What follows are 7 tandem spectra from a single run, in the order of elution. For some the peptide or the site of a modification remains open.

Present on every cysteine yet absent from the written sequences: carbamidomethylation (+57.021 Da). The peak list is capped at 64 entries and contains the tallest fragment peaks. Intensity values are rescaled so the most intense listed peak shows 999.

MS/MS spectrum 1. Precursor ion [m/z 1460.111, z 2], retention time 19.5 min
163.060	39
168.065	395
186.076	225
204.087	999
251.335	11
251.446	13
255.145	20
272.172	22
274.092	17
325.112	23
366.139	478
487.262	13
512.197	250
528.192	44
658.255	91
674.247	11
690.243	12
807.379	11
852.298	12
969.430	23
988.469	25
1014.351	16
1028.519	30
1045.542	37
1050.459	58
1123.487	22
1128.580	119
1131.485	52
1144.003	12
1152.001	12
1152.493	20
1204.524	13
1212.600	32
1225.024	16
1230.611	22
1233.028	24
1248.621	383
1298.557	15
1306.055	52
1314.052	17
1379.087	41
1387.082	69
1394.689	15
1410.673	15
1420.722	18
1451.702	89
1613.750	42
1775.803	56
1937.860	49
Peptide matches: {"FLPSNGSAPR plus an N-glycan near 1874 Da; its composition is open": "90%"}
Assigned peaks:
HexNAc-2H2O 168.065
HexNAc-H2O 186.076
HexNAc 204.087
y2-NH3 255.145
y2 272.172
HexHexNAc 366.139
y5 487.262
HexHexNAcFuc 512.197
Hex2HexNAc 528.192
Y3^2 807.379
Y5^2 969.430
Y0 1045.542
Y1 1248.621
Y1+Fuc 1394.689
Y2 1451.702
Y3 1613.750
Y4 1775.803
Y5 1937.860

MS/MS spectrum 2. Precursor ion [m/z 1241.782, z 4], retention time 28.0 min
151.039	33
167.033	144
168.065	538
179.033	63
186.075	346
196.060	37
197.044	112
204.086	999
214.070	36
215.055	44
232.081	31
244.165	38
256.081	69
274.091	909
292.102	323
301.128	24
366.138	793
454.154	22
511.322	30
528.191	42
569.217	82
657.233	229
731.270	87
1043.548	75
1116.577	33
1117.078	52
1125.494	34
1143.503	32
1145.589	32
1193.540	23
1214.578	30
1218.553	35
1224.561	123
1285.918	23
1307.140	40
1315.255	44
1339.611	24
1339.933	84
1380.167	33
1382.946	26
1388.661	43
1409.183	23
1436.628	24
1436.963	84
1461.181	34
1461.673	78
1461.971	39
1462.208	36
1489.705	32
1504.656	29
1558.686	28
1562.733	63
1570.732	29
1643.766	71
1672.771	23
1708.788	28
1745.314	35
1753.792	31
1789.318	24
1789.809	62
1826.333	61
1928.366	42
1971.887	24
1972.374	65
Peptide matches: no confident match

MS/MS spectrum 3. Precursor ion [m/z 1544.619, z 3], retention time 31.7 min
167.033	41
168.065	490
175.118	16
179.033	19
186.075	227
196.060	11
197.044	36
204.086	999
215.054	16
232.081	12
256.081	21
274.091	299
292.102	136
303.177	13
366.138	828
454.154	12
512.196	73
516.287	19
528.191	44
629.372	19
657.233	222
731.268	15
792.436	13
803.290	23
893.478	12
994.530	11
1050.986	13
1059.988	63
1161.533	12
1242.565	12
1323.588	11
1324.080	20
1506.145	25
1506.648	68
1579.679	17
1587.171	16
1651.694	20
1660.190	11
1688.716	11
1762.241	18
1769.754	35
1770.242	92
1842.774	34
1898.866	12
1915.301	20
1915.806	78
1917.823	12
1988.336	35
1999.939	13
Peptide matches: {"QDQCIYN[Glycan:HexNAc5Hex6Fuc1NeuAc2]TTYLNVQR": "90%"}
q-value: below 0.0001
Order not shown by the fragments: Q1-N7, N12-V13
Assigned peaks:
HexNAc-2H2O 168.065
y1 175.118
HexNAc-H2O 186.075
HexNAc 204.086
NeuAc-H2O 274.091
NeuAc 292.102
y2 303.177
HexHexNAc 366.138
HexHexNAcFuc 512.196
y4 516.287
Hex2HexNAc 528.191
y5 629.372
HexHexNAcNeuAc 657.233
y6 792.436
y7 893.478
y8 994.530
Y1^2 1059.988
Y2^2 1161.533
Y3^2 1242.565
Y4^2 1323.588
Y4^2 iso1 1324.080

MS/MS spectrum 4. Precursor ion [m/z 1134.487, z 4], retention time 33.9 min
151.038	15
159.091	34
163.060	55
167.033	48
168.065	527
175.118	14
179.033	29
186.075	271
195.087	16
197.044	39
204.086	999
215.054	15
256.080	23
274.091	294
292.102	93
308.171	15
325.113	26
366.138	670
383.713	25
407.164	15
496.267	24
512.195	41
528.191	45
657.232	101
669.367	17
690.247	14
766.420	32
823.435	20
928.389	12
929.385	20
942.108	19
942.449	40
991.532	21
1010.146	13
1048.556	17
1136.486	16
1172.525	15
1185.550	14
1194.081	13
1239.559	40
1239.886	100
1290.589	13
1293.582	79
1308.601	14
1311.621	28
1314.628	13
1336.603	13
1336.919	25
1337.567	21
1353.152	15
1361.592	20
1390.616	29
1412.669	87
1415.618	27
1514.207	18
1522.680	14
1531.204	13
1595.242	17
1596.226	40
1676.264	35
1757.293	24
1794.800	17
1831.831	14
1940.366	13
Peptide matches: no peptide assigned

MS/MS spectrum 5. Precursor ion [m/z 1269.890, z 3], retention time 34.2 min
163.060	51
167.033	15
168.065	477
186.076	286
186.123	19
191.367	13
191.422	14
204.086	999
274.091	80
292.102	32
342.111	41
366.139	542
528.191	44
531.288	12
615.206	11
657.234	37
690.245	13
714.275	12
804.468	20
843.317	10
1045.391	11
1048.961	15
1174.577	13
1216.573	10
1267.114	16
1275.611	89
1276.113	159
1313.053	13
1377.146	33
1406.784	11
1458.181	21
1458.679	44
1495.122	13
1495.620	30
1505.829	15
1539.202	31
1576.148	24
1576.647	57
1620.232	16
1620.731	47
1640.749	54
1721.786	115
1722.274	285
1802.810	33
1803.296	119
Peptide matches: {"LAGKPTHVNVSVVMAEVDGTCY with an N-glycan of about 1461 Da, composition not settled": "90%"}
Assigned peaks:
HexNAc-2H2O 168.065
HexNAc-H2O 186.076
int GK 186.123
HexNAc 204.086
y2 342.111
HexHexNAc 366.139
Hex2HexNAc 528.191
y5 615.206
y6 714.275
b8 804.468
y7 843.317
y9 1045.391
Y1^2 1275.611
Y1^2 iso1 1276.113
Y2^2 1377.146
Y3^2 1458.181
Y3^2 iso1 1458.679
Y4^2 1539.202
Y5^2 1620.232
Y5^2 iso1 1620.731

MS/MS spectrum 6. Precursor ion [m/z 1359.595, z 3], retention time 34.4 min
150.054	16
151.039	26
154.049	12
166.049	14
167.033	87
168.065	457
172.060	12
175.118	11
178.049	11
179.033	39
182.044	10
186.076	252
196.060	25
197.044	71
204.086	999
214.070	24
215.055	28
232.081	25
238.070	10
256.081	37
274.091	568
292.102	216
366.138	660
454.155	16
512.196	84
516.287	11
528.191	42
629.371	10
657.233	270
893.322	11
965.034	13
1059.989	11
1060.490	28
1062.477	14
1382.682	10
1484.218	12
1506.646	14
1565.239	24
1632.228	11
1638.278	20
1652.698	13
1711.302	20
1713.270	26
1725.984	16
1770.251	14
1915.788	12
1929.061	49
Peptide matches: none found

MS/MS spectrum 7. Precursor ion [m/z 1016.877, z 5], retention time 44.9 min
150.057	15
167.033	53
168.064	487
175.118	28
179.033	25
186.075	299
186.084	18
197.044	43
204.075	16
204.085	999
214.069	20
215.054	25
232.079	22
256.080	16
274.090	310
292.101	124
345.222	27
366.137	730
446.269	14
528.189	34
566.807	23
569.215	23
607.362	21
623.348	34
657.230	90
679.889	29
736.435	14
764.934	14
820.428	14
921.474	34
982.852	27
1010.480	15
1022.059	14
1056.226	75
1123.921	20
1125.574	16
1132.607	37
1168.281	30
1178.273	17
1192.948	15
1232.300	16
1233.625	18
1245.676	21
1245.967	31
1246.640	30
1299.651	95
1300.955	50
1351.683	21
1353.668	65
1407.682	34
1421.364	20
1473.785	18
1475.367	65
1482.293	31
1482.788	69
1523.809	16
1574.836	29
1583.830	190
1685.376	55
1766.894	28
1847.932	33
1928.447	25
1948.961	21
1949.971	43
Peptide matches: {"LSLHRPALEDLLLGSEAN[Glycan:HexNAc5Hex5NeuAc1]LTCTLTGLR": "90%"}
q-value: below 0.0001
Order not shown by the fragments: L1-R5, P6-D10, S15-L19, C21-L23, G25-L26
Assigned peaks:
HexNAc-2H2O 168.064
y1 175.118
HexNAc-H2O 186.075
int AN 186.084
HexNAc 204.085
NeuAc-H2O 274.090
NeuAc 292.101
y3 345.222
HexHexNAc 366.137
y4 446.269
Hex2HexNAc 528.189
b10^2 566.807
b5 607.362
b11^2 623.348
HexHexNAcNeuAc 657.230
b12^2 679.889
b13^2 736.435
b14^2 764.934
y7 820.428
y8 921.474
b19^2 1022.059
Y1^3 1056.226
Y2^3 1123.921
b10 1132.607
b11 1245.676
Y0^2 1482.293
Y0^2 iso1 1482.788
Y1^2 1583.830
Y2^2 1685.376
Y5^2 1928.447

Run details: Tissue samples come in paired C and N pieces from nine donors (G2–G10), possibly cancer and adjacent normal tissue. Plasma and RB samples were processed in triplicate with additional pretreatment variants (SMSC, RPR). Enzymatic digestion was performed using trypsin. Fragmentation: HCD.